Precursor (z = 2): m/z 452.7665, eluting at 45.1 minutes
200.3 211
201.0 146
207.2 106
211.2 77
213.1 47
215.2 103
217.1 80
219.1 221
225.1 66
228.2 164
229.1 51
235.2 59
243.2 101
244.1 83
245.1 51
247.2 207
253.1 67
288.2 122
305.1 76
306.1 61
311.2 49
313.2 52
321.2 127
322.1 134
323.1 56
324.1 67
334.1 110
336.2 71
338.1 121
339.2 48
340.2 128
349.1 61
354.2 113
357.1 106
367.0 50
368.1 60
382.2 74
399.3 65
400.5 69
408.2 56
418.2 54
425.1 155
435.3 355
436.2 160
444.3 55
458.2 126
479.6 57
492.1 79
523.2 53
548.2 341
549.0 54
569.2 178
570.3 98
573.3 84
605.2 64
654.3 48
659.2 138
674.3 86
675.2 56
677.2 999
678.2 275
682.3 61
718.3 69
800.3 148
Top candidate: NIEILFR
Estimated confidence: firm, 98%
Competing matches: none found
Mods: none | Calculated monoisotopic mass: 903.5178 Da | Share of listed intensity explained: 37% | Bonds covered: 4 of 6 | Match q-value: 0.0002 | From protein: ATP-dependent DNA helicase RecQ (recQ, O34748) | Position in protein: 157-163 | Order taken from the database: N1-I2, F6-R7
Annotated peaks: 677.2 (y5+); 435.3 (y3+); 548.2 (y4+); 678.2 (y5+ M+1); 228.2 (b2+); 322.1 (y2+); 340.2 (b3-NH3+); 357.1 (b3+); 211.2 (b2-NH3+); 305.1 (y2-NH3+); 549.0 (y4+ M+1); 418.2 (y3-NH3+)

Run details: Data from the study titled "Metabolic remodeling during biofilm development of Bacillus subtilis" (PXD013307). Species: Bacillus subtilis subsp. subtilis NCIB 3610 = ATCC 6051 = DSM 10. The sample: strain: NCIB 3610; material: pellicle biofilm cells; time: 28 h. Enzyme: trypsin. Acquired with HCD fragmentation. Fragment tolerance: 0.5 m/z.